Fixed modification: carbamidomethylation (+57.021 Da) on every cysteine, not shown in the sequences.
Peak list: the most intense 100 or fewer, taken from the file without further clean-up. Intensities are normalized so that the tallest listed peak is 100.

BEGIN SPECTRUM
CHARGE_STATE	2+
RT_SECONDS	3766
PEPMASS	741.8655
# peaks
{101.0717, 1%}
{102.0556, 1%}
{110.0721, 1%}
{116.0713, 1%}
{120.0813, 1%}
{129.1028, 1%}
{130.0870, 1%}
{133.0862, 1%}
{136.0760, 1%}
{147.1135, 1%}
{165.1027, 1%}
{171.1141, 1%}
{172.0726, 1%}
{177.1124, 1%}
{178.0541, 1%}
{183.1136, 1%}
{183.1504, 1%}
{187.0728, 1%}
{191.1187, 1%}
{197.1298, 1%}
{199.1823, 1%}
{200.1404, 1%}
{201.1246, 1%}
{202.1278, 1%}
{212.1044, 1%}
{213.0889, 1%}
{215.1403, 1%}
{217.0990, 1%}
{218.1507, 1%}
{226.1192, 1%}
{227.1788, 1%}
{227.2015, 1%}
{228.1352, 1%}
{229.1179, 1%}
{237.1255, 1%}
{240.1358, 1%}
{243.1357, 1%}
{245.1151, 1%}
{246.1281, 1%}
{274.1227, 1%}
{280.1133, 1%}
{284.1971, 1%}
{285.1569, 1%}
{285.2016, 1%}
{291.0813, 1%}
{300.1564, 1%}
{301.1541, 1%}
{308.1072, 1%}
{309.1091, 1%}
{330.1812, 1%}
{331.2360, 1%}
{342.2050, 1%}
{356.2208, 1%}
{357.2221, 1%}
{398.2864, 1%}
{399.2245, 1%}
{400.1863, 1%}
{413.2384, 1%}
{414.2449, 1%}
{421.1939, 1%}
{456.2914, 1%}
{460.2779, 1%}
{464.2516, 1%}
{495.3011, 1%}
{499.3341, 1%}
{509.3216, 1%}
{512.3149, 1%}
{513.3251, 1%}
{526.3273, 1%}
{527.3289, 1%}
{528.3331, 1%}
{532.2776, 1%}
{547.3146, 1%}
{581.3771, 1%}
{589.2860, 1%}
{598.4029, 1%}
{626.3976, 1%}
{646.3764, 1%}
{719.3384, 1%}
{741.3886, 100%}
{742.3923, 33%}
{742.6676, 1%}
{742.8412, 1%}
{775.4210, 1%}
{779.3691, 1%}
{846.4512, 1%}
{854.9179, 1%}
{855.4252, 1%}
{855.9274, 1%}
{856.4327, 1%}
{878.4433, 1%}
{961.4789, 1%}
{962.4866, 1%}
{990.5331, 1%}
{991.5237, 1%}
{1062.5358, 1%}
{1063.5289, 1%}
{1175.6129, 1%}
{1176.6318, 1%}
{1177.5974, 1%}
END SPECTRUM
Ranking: {"FCLTDAEVSELAK": 0.99}
Modifications: only the fixed ones | Elemental formula: C64H103N15O23S | Calculated mass: 1481.7072 Da | Precursor error: +6.2 ppm | Bonds covered: 11 of 12 | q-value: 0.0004 | Precursor neutral mass: 1481.716 Da | Residues whose order the peaks leave open: F1-C2
Peaks accounted for: b2 308.1072; imm. F 120.0813; y10 1062.5358; y11 1175.6129; y2-NH3 201.1246; y1-H2O 129.1028; y9 961.4789; y8 846.4512; y5 547.3146; y7 775.4210; a2 280.1133; y1 147.1135; y2 218.1507; y6 646.3764; y3 331.2360; b3 421.1939; y9 M+1 962.4866; y1-NH3 130.0870; b2 M+1 309.1091; internal AEV 300.1564; y4 460.2779; y2-NH3 M+1 202.1278; y2-H2O 200.1404; imm. E 102.0556

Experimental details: Enzyme used for proteolysis: trypsin. Run on Q Exactive, fragmented with HCD.